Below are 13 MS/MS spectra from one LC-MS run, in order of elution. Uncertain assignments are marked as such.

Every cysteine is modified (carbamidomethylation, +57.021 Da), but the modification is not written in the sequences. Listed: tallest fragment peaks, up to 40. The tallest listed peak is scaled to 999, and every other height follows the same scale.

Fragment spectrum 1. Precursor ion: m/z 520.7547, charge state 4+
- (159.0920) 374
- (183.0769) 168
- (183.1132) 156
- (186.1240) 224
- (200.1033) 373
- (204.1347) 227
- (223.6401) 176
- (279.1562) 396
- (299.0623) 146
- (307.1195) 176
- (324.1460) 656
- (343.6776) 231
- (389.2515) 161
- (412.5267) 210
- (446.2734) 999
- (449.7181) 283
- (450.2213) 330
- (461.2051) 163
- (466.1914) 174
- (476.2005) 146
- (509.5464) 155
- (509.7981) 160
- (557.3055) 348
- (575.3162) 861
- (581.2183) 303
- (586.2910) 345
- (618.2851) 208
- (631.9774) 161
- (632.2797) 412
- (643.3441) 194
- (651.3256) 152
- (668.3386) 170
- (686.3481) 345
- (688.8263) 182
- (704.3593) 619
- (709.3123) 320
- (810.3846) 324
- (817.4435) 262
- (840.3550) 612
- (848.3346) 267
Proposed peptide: WHHEEEKMGVLEEGGKGK
Reliability: 0.99
Mods: none
Elemental formula: C90H138N26O29S
Calculated mass: 2078.9844 Da
Precursor error: +2.6 ppm
Protein match: G patch domain-containing protein 4 (GPATCH4, Q5T3I0)
Protein's organism: Homo sapiens
Observed mass: 2078.990 Da
Order taken from the database: K7-V10, G15-K16, G17-K18
Fragment ions:
  159.0920 immonium W
  186.1240 y2-H2O
  204.1347 y2
  223.6401 y5 2+
  279.1562 y6-H2O 2+
  324.1460 b2
  343.6776 y7-H2O 2+
  389.2515 y4
  446.2734 y5
  461.2051 b3
  557.3055 y6-H2O
  575.3162 y6
  586.2910 y16 3+
  631.9774 y17 3+
  632.2797 b10 2+
  686.3481 y7-H2O
  688.8263 b11 2+
  704.3593 y7
  817.4435 y8
  848.3346 b6

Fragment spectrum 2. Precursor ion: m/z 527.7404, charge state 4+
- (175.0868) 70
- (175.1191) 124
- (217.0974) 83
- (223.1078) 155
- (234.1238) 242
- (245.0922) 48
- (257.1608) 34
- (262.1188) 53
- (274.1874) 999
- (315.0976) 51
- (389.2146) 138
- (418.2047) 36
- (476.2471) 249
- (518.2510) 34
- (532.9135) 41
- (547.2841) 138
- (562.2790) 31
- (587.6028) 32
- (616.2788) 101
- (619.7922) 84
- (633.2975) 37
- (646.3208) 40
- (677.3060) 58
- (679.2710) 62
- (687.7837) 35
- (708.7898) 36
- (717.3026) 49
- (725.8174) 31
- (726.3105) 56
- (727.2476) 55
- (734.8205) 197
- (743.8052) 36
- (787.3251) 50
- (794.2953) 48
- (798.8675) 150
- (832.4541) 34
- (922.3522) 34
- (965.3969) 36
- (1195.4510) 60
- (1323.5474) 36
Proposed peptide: NFSYKDDDRYEQASDVR
Reliability: 0.99
Mods: none
Elemental formula: C89H130N26O34
Calculated mass: 2106.9243 Da
Precursor error: +3.9 ppm
Protein match: Transcription initiation factor TFIID subunit 4 (TAF4, O00268)
Protein's organism: Homo sapiens
Observed mass: 2106.932 Da
Order taken from the database: N1-F2, S3-Y4, R9-E11
Fragment ions:
  175.1191 y1
  234.1238 a2
  245.0922 b2-NH3
  257.1608 y2-NH3
  262.1188 b2
  274.1874 y2
  389.2146 y3
  476.2471 y4
  532.9135 y13 3+
  547.2841 y5
  562.2790 y9 2+
  616.2788 y15 3+
  619.7922 y10 2+
  677.3060 y11 2+
  708.7898 b11-NH3 2+
  717.3026 b11 2+
  725.8174 y12-H2O 2+
  726.3105 y12-NH3 2+
  734.8205 y12 2+
  798.8675 y13 2+

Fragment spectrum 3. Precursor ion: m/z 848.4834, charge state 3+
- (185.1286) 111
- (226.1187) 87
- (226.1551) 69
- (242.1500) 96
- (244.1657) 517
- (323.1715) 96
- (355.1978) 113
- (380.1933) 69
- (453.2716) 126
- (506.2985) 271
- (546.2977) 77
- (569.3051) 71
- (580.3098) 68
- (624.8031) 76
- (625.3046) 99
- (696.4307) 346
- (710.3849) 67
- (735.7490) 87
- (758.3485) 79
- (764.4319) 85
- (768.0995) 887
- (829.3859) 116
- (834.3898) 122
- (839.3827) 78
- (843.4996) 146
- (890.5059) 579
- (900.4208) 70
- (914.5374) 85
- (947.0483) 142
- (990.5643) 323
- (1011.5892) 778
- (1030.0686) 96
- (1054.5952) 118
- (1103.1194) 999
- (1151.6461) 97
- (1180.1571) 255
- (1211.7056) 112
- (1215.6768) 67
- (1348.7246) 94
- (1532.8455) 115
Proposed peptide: LAGPPQSLPSRIDSLPAFPLLEPK
Reliability: 0.99
Mods: none
Elemental formula: C118H191N29O33
Calculated mass: 2542.4159 Da
Precursor error: +4.9 ppm
Protein match: TATA box-binding protein-associated factor RNA polymerase I subunit C (TAF1C, Q15572)
Protein's organism: Homo sapiens
Observed mass: 2542.428 Da
Order taken from the database: P9-D13, P19-E22, P23-K24
Fragment ions:
  185.1286 b2
  226.1187 int. PQ
  226.1551 y2-H2O
  242.1500 b3
  244.1657 y2
  323.1715 int. PPQ
  355.1978 y3-H2O
  380.1933 int. GPPQ
  453.2716 int. PLLE
  506.2985 y9 2+
  569.3051 int. PSRID
  696.4307 y6
  710.3849 b14 2+
  764.4319 b8
  768.0995 y21 3+
  843.4996 y7
  890.5059 y16 2+
  914.5374 y8
  947.0483 y17 2+
  990.5643 y18 2+
  1011.5892 y9
  1054.5952 y19 2+
  1103.1194 y20 2+
  1151.6461 y21 2+
  1180.1571 y22 2+
  1211.7056 y11
  1215.6768 y23 2+
  1532.8455 b15

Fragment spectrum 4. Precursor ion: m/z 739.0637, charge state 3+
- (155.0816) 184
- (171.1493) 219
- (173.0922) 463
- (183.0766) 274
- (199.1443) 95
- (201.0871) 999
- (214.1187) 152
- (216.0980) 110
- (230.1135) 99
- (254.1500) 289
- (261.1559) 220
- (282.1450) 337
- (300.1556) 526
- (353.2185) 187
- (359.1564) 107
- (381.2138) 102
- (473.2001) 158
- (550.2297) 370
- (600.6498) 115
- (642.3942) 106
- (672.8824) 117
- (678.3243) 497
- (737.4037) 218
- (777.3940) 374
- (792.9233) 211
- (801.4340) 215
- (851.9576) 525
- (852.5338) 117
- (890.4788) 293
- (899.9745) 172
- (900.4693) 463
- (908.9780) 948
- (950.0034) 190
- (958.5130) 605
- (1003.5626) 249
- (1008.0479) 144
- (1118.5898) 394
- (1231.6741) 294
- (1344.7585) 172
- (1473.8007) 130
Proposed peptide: EAVVNTQELLDLLVKCENK
Reliability: 0.99
Mods: only the fixed ones
Elemental formula: C95H163N25O33S
Calculated mass: 2214.1566 Da
Precursor error: +5.7 ppm
Protein match: Pre-mRNA-processing-splicing factor 8 (PRPF8, Q6P2Q9)
Protein's organism: Homo sapiens
Observed mass: 2214.169 Da
Order taken from the database: E1-A2, C16-E17, N18-K19
Fragment ions:
  171.1493 int. VV-CO
  173.0922 a2
  183.0766 b2-H2O
  199.1443 int. VV
  201.0871 b2
  214.1187 int. VN
  216.0980 int. NT
  230.1135 int. TQ
  261.1559 y2
  282.1450 b3-H2O
  300.1556 b3
  359.1564 int. TQE
  381.2138 b4-H2O
  473.2001 int. NTQE
  550.2297 y4
  672.8824 y11 2+
  678.3243 y5
  737.4037 y12 2+
  777.3940 y6
  792.9233 y13-NH3 2+
  801.4340 y13 2+
  851.9576 y14 2+
  890.4788 y7
  899.9745 y15-H2O 2+
  900.4693 y15-NH3 2+
  908.9780 y15 2+
  950.0034 y16-NH3 2+
  958.5130 y16 2+
  1003.5626 y8
  1008.0479 y17 2+
  1118.5898 y9
  1231.6741 y10
  1344.7585 y11
  1473.8007 y12

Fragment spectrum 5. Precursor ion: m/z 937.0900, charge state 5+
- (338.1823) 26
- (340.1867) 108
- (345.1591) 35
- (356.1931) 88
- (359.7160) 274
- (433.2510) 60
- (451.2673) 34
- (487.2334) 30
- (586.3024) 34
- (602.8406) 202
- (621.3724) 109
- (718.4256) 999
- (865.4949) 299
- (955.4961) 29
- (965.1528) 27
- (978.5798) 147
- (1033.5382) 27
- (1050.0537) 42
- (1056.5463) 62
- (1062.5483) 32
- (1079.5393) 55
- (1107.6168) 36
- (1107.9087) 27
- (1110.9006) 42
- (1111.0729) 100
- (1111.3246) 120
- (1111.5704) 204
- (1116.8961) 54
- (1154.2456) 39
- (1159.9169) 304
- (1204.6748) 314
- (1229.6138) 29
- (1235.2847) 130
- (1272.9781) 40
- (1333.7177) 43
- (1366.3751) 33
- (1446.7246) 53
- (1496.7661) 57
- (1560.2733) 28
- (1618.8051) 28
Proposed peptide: IQNMVGSCDVKFPIRLEGLVLTHQQFSSYEPELFPGLIYR
Reliability: 0.90
Mods: only the fixed ones
Elemental formula: C214H330N54O60S2
Calculated mass: 4680.3873 Da
Precursor error: +5.6 ppm
Protein match: TATA-box-binding protein (TBP, P20226)
Protein's organism: Homo sapiens
Observed mass: 4680.414 Da
Order taken from the database: I1-N3, G6-Q25, F26-S27, G36-L37, Y39-R40
Fragment ions:
  338.1823 y2
  340.1867 int. PEL
  345.1591 int. NMV
  356.1931 b3
  359.7160 y6 2+
  433.2510 y7 2+
  451.2673 y3
  487.2334 b4
  586.3024 b5
  602.8406 y10 2+
  621.3724 y5
  718.4256 y6
  865.4949 y7
  955.4961 b25 3+
  978.5798 y8
  1033.5382 b27 3+
  1062.5483 b28 3+
  1107.6168 y9
  1116.8961 b29 3+
  1159.9169 b30 3+
  1204.6748 y10
  1235.2847 b32 3+
  1272.9781 b33 3+
  1333.7177 y11

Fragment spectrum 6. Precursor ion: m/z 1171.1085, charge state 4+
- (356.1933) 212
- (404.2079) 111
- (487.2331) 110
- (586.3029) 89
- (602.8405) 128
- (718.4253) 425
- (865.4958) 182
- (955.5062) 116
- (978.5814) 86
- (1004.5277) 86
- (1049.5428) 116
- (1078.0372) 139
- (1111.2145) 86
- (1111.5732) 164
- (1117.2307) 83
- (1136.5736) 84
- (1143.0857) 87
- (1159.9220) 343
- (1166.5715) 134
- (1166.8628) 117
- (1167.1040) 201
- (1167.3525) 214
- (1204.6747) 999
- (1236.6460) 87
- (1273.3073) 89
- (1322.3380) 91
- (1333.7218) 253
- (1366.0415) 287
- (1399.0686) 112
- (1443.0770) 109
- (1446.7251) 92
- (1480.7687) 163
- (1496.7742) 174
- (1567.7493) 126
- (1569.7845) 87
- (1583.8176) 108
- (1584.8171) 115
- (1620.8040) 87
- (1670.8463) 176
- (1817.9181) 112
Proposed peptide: IQNMVGSCDVKFPIRLEGLVLTHQQFSSYEPELFPGLIYR
Reliability: 0.90
Mods: only the fixed ones
Elemental formula: C214H330N54O60S2
Calculated mass: 4680.3873 Da
Precursor error: +3.8 ppm
Protein match: TATA-box-binding protein (TBP, P20226)
Protein's organism: Homo sapiens
Observed mass: 4680.405 Da
Order taken from the database: I1-Q2, G6-Q25, P31-E32, P35-R40
Fragment ions:
  356.1933 b3
  487.2331 b4
  586.3029 b5
  602.8405 y10 2+
  718.4253 y6
  865.4958 y7
  955.5062 b25 3+
  978.5814 y8
  1004.5277 b26 3+
  1159.9220 b30 3+
  1166.8628 precursor-NH3 4+
  1167.1040 precursor-NH3 4+ isotope
  1167.3525 precursor-NH3 4+ 2nd isotope
  1204.6747 y10
  1333.7218 y11
  1366.0415 y35 3+
  1399.0686 y36 3+
  1480.7687 y38 3+
  1496.7742 y12
  1583.8176 y13
  1584.8171 b28-NH3 2+
  1670.8463 y14
  1817.9181 y15

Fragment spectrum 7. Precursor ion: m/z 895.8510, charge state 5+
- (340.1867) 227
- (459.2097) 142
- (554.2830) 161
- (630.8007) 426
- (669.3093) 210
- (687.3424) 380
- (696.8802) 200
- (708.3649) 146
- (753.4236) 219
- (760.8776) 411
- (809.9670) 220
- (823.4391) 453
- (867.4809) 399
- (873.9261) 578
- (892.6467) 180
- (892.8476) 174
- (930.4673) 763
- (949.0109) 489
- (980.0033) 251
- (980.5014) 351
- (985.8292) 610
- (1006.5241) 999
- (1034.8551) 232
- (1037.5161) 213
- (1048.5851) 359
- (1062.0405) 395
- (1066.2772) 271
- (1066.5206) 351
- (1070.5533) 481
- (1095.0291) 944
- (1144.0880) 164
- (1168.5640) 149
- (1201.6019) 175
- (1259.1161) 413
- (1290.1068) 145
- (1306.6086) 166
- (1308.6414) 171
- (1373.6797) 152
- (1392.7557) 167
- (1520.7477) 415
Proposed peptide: TIEDLKMYEHLFPELVDDFQDYDLISKEPKPFVFEGK
Reliability: 0.99
Mods: none
Elemental formula: C209H308N44O63S
Calculated mass: 4474.1971 Da
Precursor error: +4.8 ppm
Protein match: Cytosolic carboxypeptidase 1 (AGTPBP1, Q9UPW5)
Protein's organism: Homo sapiens
Observed mass: 4474.219 Da
Order taken from the database: T1-D4, L5-H10, P13-E14, S26-E28, P29-K30, P31-K37
Fragment ions:
  340.1867 int. PEL
  459.2097 b4
  554.2830 b5-H2O
  630.8007 b10 2+
  669.3093 int. PELVDD
  687.3424 b11 2+
  696.8802 y12 2+
  753.4236 y13 2+
  760.8776 b12 2+
  809.9670 y14 2+
  823.4391 y7
  867.4809 y15 2+
  873.9261 b14 2+
  930.4673 b15 2+
  949.0109 y16 2+
  980.0033 b16 2+
  980.5014 b16 2+ isotope
  985.8292 y25 3+
  1006.5241 y17 2+
  1034.8551 y26 3+
  1037.5161 b17 2+
  1048.5851 y9
  1062.0405 y18-NH3 2+
  1070.5533 y18 2+
  1095.0291 b18 2+
  1144.0880 y19 2+
  1168.5640 b19 2+
  1201.6019 y20 2+
  1259.1161 y21 2+
  1290.1068 b21 2+
  1308.6414 y22 2+
  1373.6797 b11
  1392.7557 y12
  1520.7477 b12

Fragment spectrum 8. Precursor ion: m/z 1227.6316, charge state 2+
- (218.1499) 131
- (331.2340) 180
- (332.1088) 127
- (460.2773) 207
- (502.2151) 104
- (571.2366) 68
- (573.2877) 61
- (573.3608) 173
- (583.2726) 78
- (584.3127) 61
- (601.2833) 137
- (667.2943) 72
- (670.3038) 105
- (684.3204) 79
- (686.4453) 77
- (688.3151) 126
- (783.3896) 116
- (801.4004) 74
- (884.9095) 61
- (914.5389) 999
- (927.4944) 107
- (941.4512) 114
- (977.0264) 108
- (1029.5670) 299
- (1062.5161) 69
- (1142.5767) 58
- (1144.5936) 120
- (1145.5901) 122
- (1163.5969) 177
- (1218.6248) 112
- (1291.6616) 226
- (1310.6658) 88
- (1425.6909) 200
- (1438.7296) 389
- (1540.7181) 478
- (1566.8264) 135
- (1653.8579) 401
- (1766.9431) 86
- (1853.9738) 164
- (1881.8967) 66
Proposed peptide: GLSEDVSISKFFDDPMLLELAK
Reliability: 0.99
Mods: none
Elemental formula: C111H176N24O36S
Calculated mass: 2453.2400 Da
Precursor error: +3.5 ppm
Protein match: 116 kDa U5 small nuclear ribonucleoprotein component (EFTUD2, Q15029)
Protein's organism: Homo sapiens
Observed mass: 2453.249 Da
Order taken from the database: G1-L2, S3-D5, P15-M16, A21-K22
Fragment ions:
  218.1499 y2
  331.2340 y3
  332.1088 int. SED
  460.2773 y4
  502.2151 b5
  573.2877 a6
  573.3608 y5
  583.2726 b6-H2O
  584.3127 int. PMLLE
  601.2833 b6
  670.3038 b7-H2O
  686.4453 y6
  688.3151 b7
  783.3896 b8-H2O
  801.4004 b8
  884.9095 b16 2+
  914.5389 y8
  927.4944 y16 2+
  941.4512 b17 2+
  977.0264 y17 2+
  1029.5670 y9
  1062.5161 b19 2+
  1142.5767 y20 2+
  1144.5936 y10
  1145.5901 b11-H2O
  1163.5969 b11
  1218.6248 precursor-H2O 2+
  1291.6616 y11
  1310.6658 b12
  1425.6909 b13
  1438.7296 y12
  1540.7181 b14
  1566.8264 y13
  1653.8579 y14
  1766.9431 y15
  1853.9738 y16
  1881.8967 b17

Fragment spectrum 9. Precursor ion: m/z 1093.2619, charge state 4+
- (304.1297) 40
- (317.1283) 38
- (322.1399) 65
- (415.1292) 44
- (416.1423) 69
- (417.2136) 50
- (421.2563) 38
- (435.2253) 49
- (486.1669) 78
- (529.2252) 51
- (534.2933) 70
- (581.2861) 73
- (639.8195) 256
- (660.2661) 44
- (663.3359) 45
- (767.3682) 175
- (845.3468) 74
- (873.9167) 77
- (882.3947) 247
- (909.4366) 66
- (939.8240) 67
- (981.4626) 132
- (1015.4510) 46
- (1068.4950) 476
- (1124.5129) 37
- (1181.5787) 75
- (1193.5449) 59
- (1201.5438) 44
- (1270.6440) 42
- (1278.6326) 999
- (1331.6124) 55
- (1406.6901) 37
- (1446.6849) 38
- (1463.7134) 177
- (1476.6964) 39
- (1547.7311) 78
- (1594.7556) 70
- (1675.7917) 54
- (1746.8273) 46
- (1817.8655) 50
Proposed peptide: GYTLVEYETYKEAQAAMEGLN(deam)GQDLMGQPISVDWCFVR
Reliability: 0.55
Could also be: GYTLVEYETYKEAQAAMEGLNGQDLMGQPISVDWCFVR isolated at M+1, 0.40; GYTLVEYETYKEAQAAMEGLNGQ(deam)DLMGQPISVDWCFVR, 0.05
Protein match: RNA-binding protein 8A (RBM8A, Q9Y5S9)
Protein's organism: Homo sapiens
Observed mass: 4369.018 Da
Fragment ions, assuming the first:
  304.1297 b3-H2O
  317.1283 int. MGQ
  322.1399 b3
  416.1423 int. N(deam)GQD
  417.2136 b4-H2O
  421.2563 y3
  435.2253 b4
  534.2933 b5
  581.2861 y4
  639.8195 y10 2+
  663.3359 b6
  767.3682 y5
  873.9167 b15 2+
  882.3947 y6
  909.4366 b16 2+
  981.4626 y7
  1068.4950 y8
  1181.5787 y9
  1201.5438 b10-H2O
  1278.6326 y10
  1406.6901 y11
  1446.6849 y12-NH3
  1463.7134 y12
  1476.6964 b12
  1547.7311 b13
  1594.7556 y13
  1675.7917 b14
  1746.8273 b15
  1817.8655 b16

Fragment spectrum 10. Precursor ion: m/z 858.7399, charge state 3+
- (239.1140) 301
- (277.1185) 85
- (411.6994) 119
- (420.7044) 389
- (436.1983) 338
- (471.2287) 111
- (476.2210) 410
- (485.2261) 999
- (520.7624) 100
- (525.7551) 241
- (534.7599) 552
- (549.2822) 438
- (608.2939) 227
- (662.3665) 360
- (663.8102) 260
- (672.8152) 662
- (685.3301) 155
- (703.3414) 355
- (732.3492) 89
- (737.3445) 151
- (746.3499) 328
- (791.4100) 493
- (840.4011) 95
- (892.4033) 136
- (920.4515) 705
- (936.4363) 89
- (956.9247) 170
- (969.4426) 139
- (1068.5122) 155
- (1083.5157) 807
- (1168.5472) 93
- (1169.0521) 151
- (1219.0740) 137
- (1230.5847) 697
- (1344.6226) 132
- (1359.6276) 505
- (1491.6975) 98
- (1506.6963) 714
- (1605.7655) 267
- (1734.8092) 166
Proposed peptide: HTTSYLHEVFEFYEEILTCR
Reliability: 0.99
Mods: only the fixed ones
Elemental formula: C117H168N28O36S
Calculated mass: 2573.1897 Da
Precursor error: +3.2 ppm
Protein match: Transcription initiation factor TFIID subunit 2 (TAF2, Q6P1X5)
Protein's organism: Homo sapiens
Observed mass: 2573.198 Da
Order taken from the database: T3-L6, T18-R20
Fragment ions:
  239.1140 b2
  277.1185 int. FE
  411.6994 b7-H2O 2+
  420.7044 b7 2+
  436.1983 y3
  476.2210 b8-H2O 2+
  485.2261 b8 2+
  525.7551 b9-H2O 2+
  534.7599 b9 2+
  549.2822 y4
  608.2939 b10 2+
  662.3665 y5
  663.8102 b11-H2O 2+
  672.8152 b11 2+
  685.3301 b6-H2O
  703.3414 b6
  737.3445 b12-H2O 2+
  746.3499 b12 2+
  791.4100 y6
  840.4011 b7
  892.4033 b14 2+
  920.4515 y7
  936.4363 y14 2+
  956.9247 b15 2+
  969.4426 b8
  1068.5122 b9
  1083.5157 y8
  1168.5472 y18 2+
  1169.0521 y18 2+ isotope
  1219.0740 y19 2+
  1230.5847 y9
  1344.6226 b11
  1359.6276 y10
  1491.6975 b12
  1506.6963 y11
  1605.7655 y12
  1734.8092 y13

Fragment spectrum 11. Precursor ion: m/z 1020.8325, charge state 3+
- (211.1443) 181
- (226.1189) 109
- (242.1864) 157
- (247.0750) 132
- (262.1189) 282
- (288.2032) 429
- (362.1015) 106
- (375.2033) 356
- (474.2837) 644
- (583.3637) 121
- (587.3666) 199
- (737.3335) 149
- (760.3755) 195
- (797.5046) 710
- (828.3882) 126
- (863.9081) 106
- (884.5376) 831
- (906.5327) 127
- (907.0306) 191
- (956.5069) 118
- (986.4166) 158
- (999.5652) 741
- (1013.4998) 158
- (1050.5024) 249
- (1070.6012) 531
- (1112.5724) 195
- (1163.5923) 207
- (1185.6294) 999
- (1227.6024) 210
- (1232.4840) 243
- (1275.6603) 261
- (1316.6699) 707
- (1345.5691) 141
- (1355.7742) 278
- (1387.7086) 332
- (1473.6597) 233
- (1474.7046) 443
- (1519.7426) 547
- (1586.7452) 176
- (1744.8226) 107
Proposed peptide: KIPLMN(deam)GEEVDMDLSAMDADSPLLWIR
Reliability: 0.99
Mods: deamidation on N6
Elemental formula: C133H214N32O44S3
Calculated mass: 3059.4654 Da
Precursor error: +3.4 ppm
Protein match: Transcription initiation factor TFIID subunit 2 (TAF2, Q6P1X5)
Protein's organism: Homo sapiens
Observed mass: 3059.476 Da
Order taken from the database: K1-I2, P3-M5, N6-E9, M12-D13, P22-L23, I26-R27
Fragment ions:
  211.1443 int. IP
  242.1864 b2
  247.0750 int. MN(deam)
  288.2032 y2
  362.1015 int. DMD
  474.2837 y3
  583.3637 b5
  587.3666 y4
  737.3335 b13 2+
  797.5046 y6
  828.3882 b15-H2O 2+
  863.9081 b16-H2O 2+
  884.5376 y7
  999.5652 y8
  1013.4998 b9
  1070.6012 y9
  1112.5724 b10
  1185.6294 y10
  1227.6024 b11
  1316.6699 y11
  1387.7086 y12
  1473.6597 b13
  1586.7452 b14
  1744.8226 b16

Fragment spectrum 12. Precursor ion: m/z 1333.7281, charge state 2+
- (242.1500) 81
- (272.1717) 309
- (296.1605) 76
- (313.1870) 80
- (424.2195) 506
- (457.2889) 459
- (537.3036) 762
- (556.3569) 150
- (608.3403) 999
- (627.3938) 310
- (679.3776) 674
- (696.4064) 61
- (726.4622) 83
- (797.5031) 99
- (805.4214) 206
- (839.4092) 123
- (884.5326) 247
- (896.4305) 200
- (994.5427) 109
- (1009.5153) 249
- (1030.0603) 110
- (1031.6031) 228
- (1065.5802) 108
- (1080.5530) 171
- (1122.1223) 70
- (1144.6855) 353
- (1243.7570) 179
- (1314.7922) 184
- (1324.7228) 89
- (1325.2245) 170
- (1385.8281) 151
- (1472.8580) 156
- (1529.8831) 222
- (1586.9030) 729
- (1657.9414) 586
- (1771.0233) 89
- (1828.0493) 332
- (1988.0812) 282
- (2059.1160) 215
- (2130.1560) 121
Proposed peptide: (pyro)-QALQLAACGLAGGSAAVLFSAVAVGKPR
Reliability: 0.99
Mods: cyclisation to pyroglutamate on the N-terminus
Elemental formula: C118H196N34O34S
Calculated mass: 2665.4374 Da
Precursor error: +1.6 ppm
Protein match: Serine/threonine-protein phosphatase PGAM5, mitochondrial (PGAM5, Q96HS1)
Protein's organism: Homo sapiens
Observed mass: 2665.442 Da
Order taken from the database: Q1-L3, G25-K26, P27-R28
Fragment ions:
  242.1500 int. LQ
  272.1717 y2
  296.1605 b3
  313.1870 int. ALQ
  424.2195 b4
  457.2889 y4
  537.3036 b5
  556.3569 y5
  608.3403 b6
  627.3938 y6
  679.3776 b7
  726.4622 y7
  797.5031 y8
  839.4092 b8
  884.5326 y9
  896.4305 b9
  994.5427 y21 2+
  1009.5153 b10
  1030.0603 y22 2+
  1031.6031 y10
  1065.5802 y23 2+
  1080.5530 b11
  1122.1223 y24 2+
  1144.6855 y11
  1243.7570 y12
  1314.7922 y13
  1324.7228 precursor-H2O 2+
  1325.2245 precursor-NH3 2+
  1385.8281 y14
  1472.8580 y15
  1529.8831 y16
  1586.9030 y17
  1657.9414 y18
  1771.0233 y19
  1828.0493 y20
  1988.0812 y21
  2059.1160 y22
  2130.1560 y23

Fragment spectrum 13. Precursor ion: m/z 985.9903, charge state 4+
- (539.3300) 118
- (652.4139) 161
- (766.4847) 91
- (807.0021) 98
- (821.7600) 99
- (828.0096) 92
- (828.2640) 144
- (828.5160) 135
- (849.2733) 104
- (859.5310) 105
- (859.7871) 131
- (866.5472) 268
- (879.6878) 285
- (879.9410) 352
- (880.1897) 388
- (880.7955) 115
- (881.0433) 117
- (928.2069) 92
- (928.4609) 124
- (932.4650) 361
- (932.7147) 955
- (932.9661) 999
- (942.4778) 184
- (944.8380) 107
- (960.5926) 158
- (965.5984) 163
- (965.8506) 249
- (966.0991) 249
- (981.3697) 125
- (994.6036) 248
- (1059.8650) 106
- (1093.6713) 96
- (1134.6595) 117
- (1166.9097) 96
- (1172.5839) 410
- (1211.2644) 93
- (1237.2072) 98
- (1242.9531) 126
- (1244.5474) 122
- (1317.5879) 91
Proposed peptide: DVPNPNQDDDDDEGFSFNPLKIEVFVQTLLHLAAK
Reliability: 0.90
Mods: none
Elemental formula: C176H266N44O59
Calculated mass: 3939.9167 Da
Precursor error: +3.9 ppm
Protein match: Nuclear cap-binding protein subunit 1 (NCBP1, Q09161)
Protein's organism: Homo sapiens
Observed mass: 3939.932 Da
Order taken from the database: D1-V2, P3-N4, P5-F15, S16-N18, P19-F25, T28-L29, H31-K35
Fragment ions:
  539.3300 y5
  652.4139 y6
  866.5472 y8
  932.4650 y33 4+
  932.7147 y33 4+ isotope
  932.9661 y33 4+ 2nd isotope
  960.5926 y17 2+
  994.6036 y9
  1093.6713 y10
  1134.6595 y20 2+
  1172.5839 y31 3+
  1242.9531 y33 3+

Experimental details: The sample under study is from Homo sapiens. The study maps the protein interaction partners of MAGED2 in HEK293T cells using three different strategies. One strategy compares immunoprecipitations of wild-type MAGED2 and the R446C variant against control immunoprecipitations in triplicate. Sample conditions: strain: HEK293T; material: cells; treatment: MAGED2 R446C bait; genotype: MAGED2 R446C. Peptides were generated by digestion with trypsin. The technique used to fragment the peptides was HCD.